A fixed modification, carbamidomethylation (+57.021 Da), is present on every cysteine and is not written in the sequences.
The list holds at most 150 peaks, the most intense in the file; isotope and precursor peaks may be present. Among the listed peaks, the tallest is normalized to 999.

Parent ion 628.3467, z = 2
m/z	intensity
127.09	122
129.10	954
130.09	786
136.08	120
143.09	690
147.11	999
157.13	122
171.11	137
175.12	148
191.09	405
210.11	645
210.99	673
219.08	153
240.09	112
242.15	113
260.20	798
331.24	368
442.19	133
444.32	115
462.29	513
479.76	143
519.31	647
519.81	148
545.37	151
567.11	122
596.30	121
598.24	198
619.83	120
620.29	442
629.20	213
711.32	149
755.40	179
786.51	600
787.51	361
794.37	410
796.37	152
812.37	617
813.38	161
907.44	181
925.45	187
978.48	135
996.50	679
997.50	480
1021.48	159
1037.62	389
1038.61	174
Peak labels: y1 +K = 147.11 | y2 +L = 260.20 | y3 +A = 331.24 | y4 +I = 444.32 | y5 +T = 545.37 | y8 +GAL = 786.51 | y9(2+) +H = 462.29 | y11 +GG = 1037.62 | y11(2+) = 519.31 | b2 +SM = 219.08 | b7 = 598.24 | b8 +L = 711.32 | b9 +T = 812.37 | b10 +I = 925.45 | b11 +A = 996.50 | y1-H2O = 129.10 | y1-NH3 = 130.09 | b9-H2O = 794.37 | b10-H2O = 907.44 | b11-H2O = 978.48 | a2 = 191.09 | precursor-NH3(2+) = 619.83 | int(GAL) = 242.15 | y8 M+1 = 787.51 | b9 M+1 = 813.38
Candidate: SMGGHGALTIALK (99%)
Formula: C54H94N16O16S | Mass error: +2.7 ppm | Matched intensity: 66% | Bond coverage: 9 of 12 | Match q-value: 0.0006 | Precursor neutral mass: 1254.679 Da | Cleavage: one end was not made by the enzyme

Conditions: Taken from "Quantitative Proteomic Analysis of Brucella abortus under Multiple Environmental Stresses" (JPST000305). In terms of species, the sample is from Brucella abortus. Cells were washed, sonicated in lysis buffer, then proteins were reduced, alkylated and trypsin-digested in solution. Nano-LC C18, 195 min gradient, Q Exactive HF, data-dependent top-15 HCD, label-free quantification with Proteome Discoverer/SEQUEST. Sample conditions: strain: 104-M; material: cells. For digestion, trypsin was used.